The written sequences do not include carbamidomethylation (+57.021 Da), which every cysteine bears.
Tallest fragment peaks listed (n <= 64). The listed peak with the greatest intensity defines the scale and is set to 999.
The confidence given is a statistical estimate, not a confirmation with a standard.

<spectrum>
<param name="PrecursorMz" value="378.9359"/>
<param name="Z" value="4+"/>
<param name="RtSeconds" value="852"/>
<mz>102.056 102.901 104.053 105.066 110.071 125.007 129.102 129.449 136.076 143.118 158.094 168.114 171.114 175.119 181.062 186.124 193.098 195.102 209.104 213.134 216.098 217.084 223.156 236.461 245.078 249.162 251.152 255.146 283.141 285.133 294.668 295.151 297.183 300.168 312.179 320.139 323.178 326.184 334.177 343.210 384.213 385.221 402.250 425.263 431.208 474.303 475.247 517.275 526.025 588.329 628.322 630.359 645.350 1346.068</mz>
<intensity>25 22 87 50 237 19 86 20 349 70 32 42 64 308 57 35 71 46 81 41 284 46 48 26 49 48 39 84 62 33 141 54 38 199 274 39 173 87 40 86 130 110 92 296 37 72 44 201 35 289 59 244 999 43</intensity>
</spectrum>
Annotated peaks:
imm. E 102.06
imm. M 104.05
imm. H 110.07
y1-NH3 158.09
b2-H2O 168.11
y1 175.12
b2 186.12
b3-NH3 283.14
b3 300.17
y6²⁺ 384.21
y3-NH3 385.22
y3 402.25
b4 431.21
y8-H2O²⁺ 475.25
y4 517.28
y5 630.36
Proposed peptide: KGNMDEAHIDQVR (near certain, 99%)
Calculated mass: 1511.7151 Da
Precursor mass error: -0.4 ppm
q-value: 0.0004
Species: Homo sapiens
Order not shown by the fragments: K1-G2, D5-A7, Q11-V12

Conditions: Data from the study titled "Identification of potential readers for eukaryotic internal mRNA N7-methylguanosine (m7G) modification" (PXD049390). Material from Homo sapiens was analysed. Sample details: strain: HepG2; material: cell lysate; extract: biotinylated RNA probe streptavidin pull-down; fraction: gel band 05. The protein sample was treated with trypsin for digestion. Instrument | Orbitrap Fusion Lumos.